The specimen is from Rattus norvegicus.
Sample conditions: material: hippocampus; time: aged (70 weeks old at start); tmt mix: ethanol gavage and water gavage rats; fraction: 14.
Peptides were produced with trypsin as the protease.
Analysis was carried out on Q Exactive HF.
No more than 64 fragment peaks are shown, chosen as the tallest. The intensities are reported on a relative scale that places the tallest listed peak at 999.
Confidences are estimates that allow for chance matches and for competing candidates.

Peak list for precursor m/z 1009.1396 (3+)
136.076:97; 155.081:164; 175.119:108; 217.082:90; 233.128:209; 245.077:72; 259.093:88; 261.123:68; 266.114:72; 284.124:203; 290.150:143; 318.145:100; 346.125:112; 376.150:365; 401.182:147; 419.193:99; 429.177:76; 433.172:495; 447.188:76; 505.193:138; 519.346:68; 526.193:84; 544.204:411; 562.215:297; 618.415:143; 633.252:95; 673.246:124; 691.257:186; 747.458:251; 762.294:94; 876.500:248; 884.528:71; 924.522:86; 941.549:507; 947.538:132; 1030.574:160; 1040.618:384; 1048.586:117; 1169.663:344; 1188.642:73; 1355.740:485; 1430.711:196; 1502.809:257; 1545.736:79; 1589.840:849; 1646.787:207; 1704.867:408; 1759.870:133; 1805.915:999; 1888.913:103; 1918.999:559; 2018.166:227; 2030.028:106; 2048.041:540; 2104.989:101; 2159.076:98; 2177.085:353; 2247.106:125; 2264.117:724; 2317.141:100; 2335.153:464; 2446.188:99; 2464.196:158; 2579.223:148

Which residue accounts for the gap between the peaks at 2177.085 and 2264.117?
The two peaks differ by 87.032; this matches serine (S), residue mass 87.032.

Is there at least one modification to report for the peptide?
Yes. Modification entry: acetylation on the N-terminus and a TMTpro tag on K22.

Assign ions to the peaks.
* 1805.915 = y12
* 1589.840 = y10
* 2264.117 = y16
* 1918.999 = y13
* 2048.041 = y14
* 941.549 = y5
* 433.172 = internal GPYD
* 1355.740 = y8
* 2335.153 = y17
* 544.204 = b5-18
* 1704.867 = y11
* 1040.618 = y6
* 376.150 = internal PYD
* 2177.085 = y15
* 1169.663 = y7
* 562.215 = b5
* 1502.809 = y9
* 233.128 = internal PY-28
* 284.124 = b3
* 691.257 = b6
* 155.081 = internal GP
* 2464.196 = y18
* 2579.223 = y19
* 505.193 = internal PYDE
* 2247.106 = y16-17
* 673.246 = b6-18
* 346.125 = internal SEE
* 175.119 = y1
* 2030.028 = y14-18
* 318.145 = internal GPY
* 2317.141 = y17-18
* 2446.188 = y18-18
* 419.193 = a4
* 2159.076 = y15-18
* 136.076 = Imm-Y
* 762.294 = b7
* 217.082 = internal SE
* 259.093 = internal EE
* 924.522 = y5-17
* 447.188 = b4
* 429.177 = b4-18
* 245.077 = internal DE
* 266.114 = b3-18
* 884.528 = y4
* 261.123 = internal PY

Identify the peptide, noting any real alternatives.
[+42.0106]-SGPYDEASEEITDSFWEVGNYK[+304.2071]R
Confidence: 99%

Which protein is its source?
Protein kinase C and casein kinase substrate in neurons protein 1 (Pacsin1, Q9Z0W5), residues 2 to 24.

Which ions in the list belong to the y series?
y1, y4, y5, y6, y7, y8, y9, y10, y11, y12, y13, y14, y15, y16, y17, y18 and y19.

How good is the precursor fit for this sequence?
The mass error is +0.7 ppm, as the calculated m/z is 1009.1389.